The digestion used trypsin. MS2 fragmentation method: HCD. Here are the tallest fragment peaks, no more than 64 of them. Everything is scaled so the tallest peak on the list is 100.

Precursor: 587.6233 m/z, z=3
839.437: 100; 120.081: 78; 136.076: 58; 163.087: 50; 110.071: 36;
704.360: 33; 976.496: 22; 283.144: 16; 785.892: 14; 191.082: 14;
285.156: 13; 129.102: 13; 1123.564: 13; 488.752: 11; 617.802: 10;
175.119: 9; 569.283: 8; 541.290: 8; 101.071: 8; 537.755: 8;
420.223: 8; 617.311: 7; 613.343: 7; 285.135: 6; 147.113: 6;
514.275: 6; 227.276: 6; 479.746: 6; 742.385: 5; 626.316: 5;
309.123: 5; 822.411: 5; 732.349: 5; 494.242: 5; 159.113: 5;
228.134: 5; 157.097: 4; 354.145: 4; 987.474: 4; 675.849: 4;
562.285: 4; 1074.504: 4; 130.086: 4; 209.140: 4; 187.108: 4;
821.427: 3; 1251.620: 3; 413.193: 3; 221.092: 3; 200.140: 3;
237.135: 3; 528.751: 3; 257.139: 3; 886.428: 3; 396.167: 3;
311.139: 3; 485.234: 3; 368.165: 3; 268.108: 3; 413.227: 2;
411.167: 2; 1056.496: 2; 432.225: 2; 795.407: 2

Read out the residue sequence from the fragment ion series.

Precursor record: m/z 587.6233 | charge 3+ | neutral mass 1759.848 Da.

y series (read from the C-terminus; start 19.018, water plus a proton):
y1 175.119: +156.101 = R
y3 413.227: +238.108 = a mass that would fit H + T
y4 514.275: +101.048 = T
y5 613.343: +99.068 = V
y6 742.385: +129.042 = E
y7 839.437: +97.052 = P
y8 976.496: +137.059 = H
y9 1123.564: +147.068 = F
y10 1251.620: +128.056 = Q
Last y ion to whole peptide (MH+): 509.24 = unidentified residues

Starting from a proton (1.007), the b series reads from the N-terminus:
b1 191.082: +190.075 = F with the terminal +43.01
b2 354.145: +163.063 = Y
b3 411.167: +57.022 = G

Joining the ladders at b 411.167 and y 1251.620: 99.08 = V

What the steps support is [+43.0058]-FYGVQFHPEVT{238.108}R; they leave the rest open.

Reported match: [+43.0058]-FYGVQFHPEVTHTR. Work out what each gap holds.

HT weighs 238.107, for the gap of 238.108.
Total: 1759.843 Da calculated, 1759.848 Da from the precursor.

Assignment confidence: 85%
Peak annotations:
839.437: y7
120.081: F immonium
136.076: Y immonium
163.087: a1
110.071: H immonium
704.360: y12 2+
976.496: y8
785.892: y13 2+
191.082: b1
285.156: int. GVQ
129.102: int. GV-CO
1123.564: y9
488.752: y8 2+
617.802: y10-NH3 2+
175.119: y1
101.071: Q immonium
420.223: y7 2+
617.311: y10-H2O 2+
613.343: y5
285.135: int. FH
514.275: y4
479.746: y8-H2O 2+
742.385: y6
626.316: y10 2+
822.411: y7-NH3
228.134: int. VQ
157.097: int. GV
354.145: b2
675.849: y11 2+
562.285: y9 2+
821.427: y7-H2O
1251.620: y10
413.193: int. QFH
221.092: int. YG
200.140: int. VQ-CO
257.139: int. FH-CO
413.227: y3
411.167: b3
432.225: int. GVQF